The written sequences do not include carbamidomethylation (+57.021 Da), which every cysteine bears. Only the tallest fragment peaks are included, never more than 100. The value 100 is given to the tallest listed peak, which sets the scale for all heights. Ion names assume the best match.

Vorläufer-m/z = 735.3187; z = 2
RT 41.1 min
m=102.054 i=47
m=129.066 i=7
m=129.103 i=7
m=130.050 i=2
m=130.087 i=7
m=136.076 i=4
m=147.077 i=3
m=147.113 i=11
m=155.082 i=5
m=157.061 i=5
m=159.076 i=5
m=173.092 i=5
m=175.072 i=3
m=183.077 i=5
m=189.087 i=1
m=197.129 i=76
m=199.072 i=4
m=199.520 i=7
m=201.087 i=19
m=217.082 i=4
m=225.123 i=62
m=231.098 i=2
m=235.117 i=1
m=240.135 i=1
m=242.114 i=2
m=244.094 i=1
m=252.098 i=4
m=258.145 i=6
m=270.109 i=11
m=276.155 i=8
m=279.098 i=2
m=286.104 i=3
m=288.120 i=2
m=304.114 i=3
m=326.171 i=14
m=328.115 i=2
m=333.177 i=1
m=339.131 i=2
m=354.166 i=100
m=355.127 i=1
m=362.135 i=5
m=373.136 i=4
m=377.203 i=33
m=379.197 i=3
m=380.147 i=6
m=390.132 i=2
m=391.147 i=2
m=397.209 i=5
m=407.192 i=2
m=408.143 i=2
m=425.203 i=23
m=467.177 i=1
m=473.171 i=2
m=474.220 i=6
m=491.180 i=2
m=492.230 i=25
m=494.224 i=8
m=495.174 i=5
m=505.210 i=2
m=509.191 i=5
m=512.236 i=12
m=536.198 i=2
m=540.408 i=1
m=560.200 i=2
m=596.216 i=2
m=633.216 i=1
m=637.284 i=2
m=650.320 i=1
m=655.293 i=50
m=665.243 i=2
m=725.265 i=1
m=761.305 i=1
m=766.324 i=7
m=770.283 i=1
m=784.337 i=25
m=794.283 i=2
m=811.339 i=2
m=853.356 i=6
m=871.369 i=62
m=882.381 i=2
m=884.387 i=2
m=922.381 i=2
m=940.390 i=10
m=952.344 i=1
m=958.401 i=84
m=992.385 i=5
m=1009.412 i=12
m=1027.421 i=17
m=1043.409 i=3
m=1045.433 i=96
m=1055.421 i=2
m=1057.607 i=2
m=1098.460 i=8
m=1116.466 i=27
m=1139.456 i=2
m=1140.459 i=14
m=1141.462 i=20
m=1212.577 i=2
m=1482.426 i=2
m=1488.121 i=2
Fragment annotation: immonium E (102.054) | y1-18 (129.103) | y1-17 (130.087) | immonium Y (136.076) | int(SS-28) (147.077) | y1 (147.113) | int(SS-18) (157.061) | int(AS) (159.076) | int(EA-28) (173.092) | int(SS) (175.072) | int(EA-18) (183.077) | int(SE-28) (189.087) | a2 (197.129) | int(SE-18) (199.072) | int(EA) (201.087) | int(SE) (217.082) | b2 (225.123) | int(TE) (231.098) | y2-18 (258.145) | int(EAS-18) (270.109) | y2 (276.155) | int(YD) (279.098) | int(SSE-18) (286.104) | int(EAS) (288.120) | int(SSE) (304.114) | a3 (326.171) | b3 (354.166) | int(SEY-18) (362.135) | y3 (377.203) | int(SEY) (380.147) | int(EYD-18) (390.132) | int(SSSE) (391.147) | a4 (397.209) | b4-18 (407.192) | int(EYD) (408.143) | b4 (425.203) | int(SSEY) (467.177) | y4-18 (474.220) | y4 (492.230) | b5-18 (494.224) | int(SEYD) (495.174) | int(EYDT) (509.191) | b5 (512.236) | y5-18 (637.284) | y5 (655.293) | y6-18 (766.324) | y6 (784.337) | y7-18 (853.356) | y7 (871.369) | y8-18 (940.390) | y8 (958.401) | y9-18 (1027.421) | y9 (1045.433) | y10-18 (1098.460) | y10 (1116.466)
Match: [Gln->pyro-Glu]-QIEASSSEYDTEK
Assignment confidence: 99%
Runners-up: none close
Chemical formula: C61H92N14O28; Mass error: +1.6 ppm; Intensity explained: 87%; Bond coverage: 11 of 12; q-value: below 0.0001; From protein: Chaperonin GroEL (groL, A0A0B7GQ81); Residues: 351-363; Measured neutral mass: 1468.623 Da

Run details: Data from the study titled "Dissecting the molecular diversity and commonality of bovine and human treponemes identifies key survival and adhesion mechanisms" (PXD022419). The sample: organism: Treponema phagedenis; material: cell pellet. Protein digestion was performed with trypsin. Spectra from Q Exactive.